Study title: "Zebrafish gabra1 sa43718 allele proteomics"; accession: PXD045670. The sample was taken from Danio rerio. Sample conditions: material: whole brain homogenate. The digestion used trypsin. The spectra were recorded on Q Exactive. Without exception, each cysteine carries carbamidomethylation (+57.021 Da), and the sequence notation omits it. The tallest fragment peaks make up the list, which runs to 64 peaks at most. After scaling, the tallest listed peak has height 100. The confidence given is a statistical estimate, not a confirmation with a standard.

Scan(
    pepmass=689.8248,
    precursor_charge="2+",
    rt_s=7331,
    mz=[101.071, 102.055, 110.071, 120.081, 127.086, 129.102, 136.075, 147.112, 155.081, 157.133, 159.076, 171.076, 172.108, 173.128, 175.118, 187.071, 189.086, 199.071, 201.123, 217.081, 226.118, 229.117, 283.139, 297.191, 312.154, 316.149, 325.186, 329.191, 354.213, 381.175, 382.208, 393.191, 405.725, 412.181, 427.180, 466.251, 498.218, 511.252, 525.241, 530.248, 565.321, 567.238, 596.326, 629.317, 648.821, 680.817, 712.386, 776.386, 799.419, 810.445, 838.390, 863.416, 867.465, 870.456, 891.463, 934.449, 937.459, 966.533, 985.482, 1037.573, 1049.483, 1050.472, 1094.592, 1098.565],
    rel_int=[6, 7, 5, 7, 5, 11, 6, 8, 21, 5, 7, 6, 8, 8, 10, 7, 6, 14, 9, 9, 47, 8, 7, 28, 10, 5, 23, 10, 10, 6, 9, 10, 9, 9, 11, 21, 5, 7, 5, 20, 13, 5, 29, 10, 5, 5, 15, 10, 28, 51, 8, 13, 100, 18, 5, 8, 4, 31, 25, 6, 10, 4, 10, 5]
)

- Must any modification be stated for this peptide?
  Yes. To be listed: oxidation on M11.

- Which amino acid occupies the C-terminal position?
  It is arginine (R).

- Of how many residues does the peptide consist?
  It has 12 residues.

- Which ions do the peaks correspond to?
  175.12 (y(1)) | 393.19 (y(3)) | 530.25 (y(4)) | 629.32 (y(5)) | 776.39 (y(6)) | 863.42 (y(7)) | 934.45 (y(8)) | 1049.48 (y(9)) | 525.24 (y(9) 2+) | 217.08 (b(2)) | 329.19 (y(3)-CH4SO) | 466.25 (y(4)-CH4SO) | 565.32 (y(5)-CH4SO) | 712.39 (y(6)-CH4SO) | 799.42 (y(7)-CH4SO) | 870.46 (y(8)-CH4SO) | 985.48 (y(9)-CH4SO) | 1098.57 (y(10)-CH4SO) | 199.07 (b(2)-H2O) | 312.15 (b(3)-H2O) | 427.18 (b(4)-H2O) | 498.22 (b(5)-H2O) | 102.06 (a(1)) | 189.09 (a(2)) | 680.82 (precursor-H2O 2+) | 316.15 (internal SLD) | 110.07 (immonium H) | 120.08 (immonium F)

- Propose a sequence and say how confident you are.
  ESLDASFVHAM(+15.99)R
Confidence: 0.99
Not ruled out: n/a

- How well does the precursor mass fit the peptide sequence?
  The theoretical m/z is 689.8246, which gives an error of +0.3 ppm.

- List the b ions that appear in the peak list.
  b2.

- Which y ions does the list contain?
  y1, y3, y4, y5, y6, y7, y8 and y9.